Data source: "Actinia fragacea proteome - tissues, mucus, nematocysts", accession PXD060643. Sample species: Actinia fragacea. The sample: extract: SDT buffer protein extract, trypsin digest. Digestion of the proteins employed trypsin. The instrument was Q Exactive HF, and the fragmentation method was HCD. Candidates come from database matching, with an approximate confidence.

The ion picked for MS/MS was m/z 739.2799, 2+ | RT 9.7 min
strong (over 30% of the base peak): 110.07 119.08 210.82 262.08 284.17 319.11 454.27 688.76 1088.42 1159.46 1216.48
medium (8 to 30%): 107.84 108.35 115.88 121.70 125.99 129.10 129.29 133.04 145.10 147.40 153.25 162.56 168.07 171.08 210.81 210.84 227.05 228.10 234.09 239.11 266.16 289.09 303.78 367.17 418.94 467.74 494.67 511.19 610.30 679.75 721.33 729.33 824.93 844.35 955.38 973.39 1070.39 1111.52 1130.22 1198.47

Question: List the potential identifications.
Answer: TC(cam)GADEDC(cam)DGIHK
ID confidence: 90%

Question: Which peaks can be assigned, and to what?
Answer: 284.17 y2 | 454.27 y4 | 729.33 y6 | 844.35 y7 | 973.39 y8 | 1088.42 y9 | 1159.46 y10 | 1216.48 y11 | 688.76 y12(2+) | 262.08 b2 | 319.11 b3 | 129.10 y1-H2O | 266.16 y2-H2O | 955.38 y8-H2O | 1198.47 y11-H2O | 679.75 y12-H2O(2+) | 234.09 a2 | 289.09 int(C(cam)GA) | 110.07 imm H | 133.04 imm C(cam)

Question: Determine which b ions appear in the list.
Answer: b2 and b3.

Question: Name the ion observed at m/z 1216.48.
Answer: The signal at m/z 1216.48 is annotated y11: the last 11 residues (GADEDCDGIHK), charge 1+.

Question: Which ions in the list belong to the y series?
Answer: y2, y4, y6, y7, y8, y9, y10, y11 and y12.

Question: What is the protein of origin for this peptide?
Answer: Uncharacterized protein LOC116299336 (LOC116299336, A0A6P8I9C2, Actinia tenebrosa), residues 47 to 59 (not unique: other genes encoding it, 1).